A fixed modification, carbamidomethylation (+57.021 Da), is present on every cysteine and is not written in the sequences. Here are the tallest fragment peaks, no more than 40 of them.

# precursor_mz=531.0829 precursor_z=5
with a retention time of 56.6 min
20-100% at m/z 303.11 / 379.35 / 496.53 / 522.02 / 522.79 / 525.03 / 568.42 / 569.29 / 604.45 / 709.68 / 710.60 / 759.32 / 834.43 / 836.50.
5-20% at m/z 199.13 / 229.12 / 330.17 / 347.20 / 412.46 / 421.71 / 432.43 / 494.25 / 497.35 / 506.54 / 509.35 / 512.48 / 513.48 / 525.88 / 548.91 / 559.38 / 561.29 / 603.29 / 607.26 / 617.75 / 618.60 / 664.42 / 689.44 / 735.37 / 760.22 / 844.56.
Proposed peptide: HIWTKDELLAPLVSGMEQPPHPR (90%)
Elemental formula: C120H187N33O33S
Mass error: +3.4 ppm
Bonds covered: 7 of 22
Protein's organism: Cutibacterium granulosum
Precursor neutral mass: 2650.378 Da
Assignments: 709.68 [b12++]; 568.42 [y10++]; 525.03 [y9++]; 759.32 [b13++]; 604.45 [b10++]; 496.53 [y8++]; 617.75 [y11++]; 512.48 [b8++]; 603.29 [y5]; 412.46 [y11+++]

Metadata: Taxon: Cutibacterium granulosum DSM 20700. The proteins had been digested by trypsin. Data were collected with CID fragmentation on Orbitrap Fusion Lumos. MS2 resolution: low (0.5 m/z tolerance).